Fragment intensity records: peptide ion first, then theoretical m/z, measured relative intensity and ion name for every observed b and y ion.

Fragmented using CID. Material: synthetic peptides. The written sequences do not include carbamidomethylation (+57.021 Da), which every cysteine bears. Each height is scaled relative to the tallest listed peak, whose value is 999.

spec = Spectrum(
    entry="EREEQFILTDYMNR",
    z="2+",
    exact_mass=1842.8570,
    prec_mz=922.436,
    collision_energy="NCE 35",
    mzs=[286.151, 544.236, 573.793, 583.266, 586.792, 631.307, 650.821, 672.295, 698.293, 712.838, 715.343, 778.359, 779.864, 799.340, 819.363, 835.380, 857.914, 1025.508, 1045.531, 1146.579, 1172.577, 1261.606, 1300.635, 1424.669, 1429.678, 1555.710, 1669.753],
    intensities=[22, 152, 43, 999, 22, 43, 22, 43, 22, 65, 43, 304, 87, 239, 87, 65, 348, 65, 65, 22, 65, 890, 109, 65, 109, 43, 87],
    assignment=["b2", "b4", "b9(2+)", "y4", "y9(2+)", "b10(2+)", "y10(2+)", "b5", "y5", "b11(2+)", "y11(2+)", "b12(2+)", "y12(2+)", "y6", "b6", "b13(2+)", "y13(2+)", "y8", "b8", "b9", "y9", "b10", "y10", "b11", "y11", "b12", "b13"]
)

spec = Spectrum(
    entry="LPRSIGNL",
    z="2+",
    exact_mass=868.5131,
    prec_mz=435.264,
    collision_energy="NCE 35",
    mzs=[132.102, 211.144, 227.642, 246.145, 303.166, 312.695, 367.245, 369.716, 378.722, 416.250, 454.277, 503.282, 567.361, 624.383, 659.383, 738.426, 756.436],
    intensities=[105, 105, 88, 123, 123, 105, 123, 508, 999, 35, 70, 53, 421, 368, 228, 543, 333],
    assignment=["y1", "b2", "b4(2+)", "y2", "y3", "b6(2+)", "b3", "b7(2+)", "y7(2+)", "y4", "b4", "y5", "b5", "b6", "y6", "b7", "y7"]
)

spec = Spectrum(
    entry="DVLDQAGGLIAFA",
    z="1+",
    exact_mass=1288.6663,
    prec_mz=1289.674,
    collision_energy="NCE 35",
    mzs=[642.309, 648.372, 719.409, 756.352, 847.467, 869.436, 962.494, 982.520, 1053.557, 1075.578, 1200.626],
    intensities=[20, 10, 10, 20, 20, 290, 20, 539, 539, 30, 999],
    assignment=["b6", "y7", "y8", "b8", "y9", "b9", "y10", "b10", "b11", "y11", "b12"]
)

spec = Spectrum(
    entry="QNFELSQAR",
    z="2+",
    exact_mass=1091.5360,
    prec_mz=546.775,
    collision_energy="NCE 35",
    mzs=[175.119, 243.109, 246.156, 374.215, 390.177, 425.725, 461.247, 482.746, 519.220, 574.331, 632.304, 703.373, 719.336, 847.394, 850.442, 918.432, 964.485],
    intensities=[40, 60, 160, 250, 140, 120, 999, 20, 60, 539, 50, 280, 20, 50, 230, 20, 20],
    assignment=["y1", "b2", "y2", "y3", "b3", "y7(2+)", "y4", "y8(2+)", "b4", "y5", "b5", "y6", "b6", "b7", "y7", "b8", "y8"]
)

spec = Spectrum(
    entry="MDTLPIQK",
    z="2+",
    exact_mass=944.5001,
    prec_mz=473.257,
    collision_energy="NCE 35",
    mzs=[147.113, 243.158, 247.075, 275.171, 299.700, 348.122, 350.224, 388.255, 461.206, 485.308, 598.392, 671.343, 699.440, 799.402, 814.467],
    intensities=[112, 50, 350, 25, 87, 162, 50, 999, 175, 837, 212, 25, 837, 150, 387],
    assignment=["y1", "y4(2+)", "b2", "y2", "y5(2+)", "b3", "y6(2+)", "y3", "b4", "y4", "y5", "b6", "y6", "b7", "y7"]
)

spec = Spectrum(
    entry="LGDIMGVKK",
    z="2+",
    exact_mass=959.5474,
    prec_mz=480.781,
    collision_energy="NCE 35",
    mzs=[147.113, 171.113, 275.208, 281.673, 286.140, 338.215, 374.276, 395.728, 399.224, 407.728, 424.239, 431.298, 530.264, 562.338, 587.286, 675.422, 686.354, 790.449, 814.449, 847.471],
    intensities=[94, 140, 219, 31, 859, 78, 140, 749, 265, 31, 812, 718, 187, 999, 172, 765, 312, 328, 94, 624],
    assignment=["y1", "b2", "y2", "y5(2+)", "b3", "y6(2+)", "y3", "y7(2+)", "b4", "b8(2+)", "y8(2+)", "y4", "b5", "y5", "b6", "y6", "b7", "y7", "b8", "y8"]
)